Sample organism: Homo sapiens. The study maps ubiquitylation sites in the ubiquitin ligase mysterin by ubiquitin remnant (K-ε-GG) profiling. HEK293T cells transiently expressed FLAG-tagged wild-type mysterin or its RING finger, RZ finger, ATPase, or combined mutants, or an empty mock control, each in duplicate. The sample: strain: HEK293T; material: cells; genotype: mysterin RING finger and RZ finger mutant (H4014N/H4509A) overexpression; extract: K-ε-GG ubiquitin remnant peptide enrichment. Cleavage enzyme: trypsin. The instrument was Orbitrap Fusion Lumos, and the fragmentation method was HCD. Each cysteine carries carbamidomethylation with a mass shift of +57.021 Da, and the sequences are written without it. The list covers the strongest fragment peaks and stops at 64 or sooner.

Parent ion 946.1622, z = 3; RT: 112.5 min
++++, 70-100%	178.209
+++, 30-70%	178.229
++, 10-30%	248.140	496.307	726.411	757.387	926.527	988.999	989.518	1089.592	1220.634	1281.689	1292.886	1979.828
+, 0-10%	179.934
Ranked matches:
1. QFINLMLPMKETGLMYSIMVHALR (prob. 0.90)
Molecular formula: C128H210N32O32S4 | Calculated monoisotopic mass: 2835.4672 Da | Mass error: -0.8 ppm | Matched intensity: 24% | Bonds covered: 4 of 23 | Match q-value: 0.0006 | From protein: DNA-dependent protein kinase catalytic subunit (PRKDC, P78527) | Location: 3966-3989 | Neutral mass: 2835.465 Da | Order not fixed by the main ion series: Q1-L14, S17-I18, M19-R24
Fragment ions: 248.140 is a_2, 726.411 is y_6, 926.527 is y_8, 1089.592 is y_9, 1220.634 is y_10